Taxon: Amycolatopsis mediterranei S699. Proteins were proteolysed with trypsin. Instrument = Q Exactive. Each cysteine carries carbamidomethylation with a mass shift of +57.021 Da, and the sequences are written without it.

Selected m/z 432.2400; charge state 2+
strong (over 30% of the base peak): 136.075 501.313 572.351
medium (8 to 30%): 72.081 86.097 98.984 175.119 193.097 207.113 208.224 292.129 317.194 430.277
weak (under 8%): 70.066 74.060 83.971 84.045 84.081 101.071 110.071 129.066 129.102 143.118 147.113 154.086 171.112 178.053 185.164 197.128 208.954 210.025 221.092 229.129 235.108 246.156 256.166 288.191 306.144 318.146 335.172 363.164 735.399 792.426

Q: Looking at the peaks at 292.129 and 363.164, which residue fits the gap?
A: For a gap of 71.035, the match is alanine (A), with residue mass 71.037.

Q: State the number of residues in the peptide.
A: It contains 9 residues.

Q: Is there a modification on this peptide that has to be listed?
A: Negative.

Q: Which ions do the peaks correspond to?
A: 175.119 [y(1)+]; 246.156 [y(2)+]; 317.194 [y(3)+]; 430.277 [y(4)+]; 501.313 [y(5)+]; 572.351 [y(6)+]; 129.066 [b(2)+]; 292.129 [b(3)+]; 363.164 [b(4)+]; 229.129 [y(2)-NH3+]; 101.071 [a(2)+]; 335.172 [a(4)+]; 193.097 [int(GY-CO)]; 207.113 [int(YA-CO)]; 221.092 [int(GY)]; 235.108 [int(YA)]; 256.166 [int(AAI)]; 306.144 [int(YAA)]; 86.097 [immonium L/I]; 136.075 [immonium Y]

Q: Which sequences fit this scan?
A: AGYAAIAAR [firm]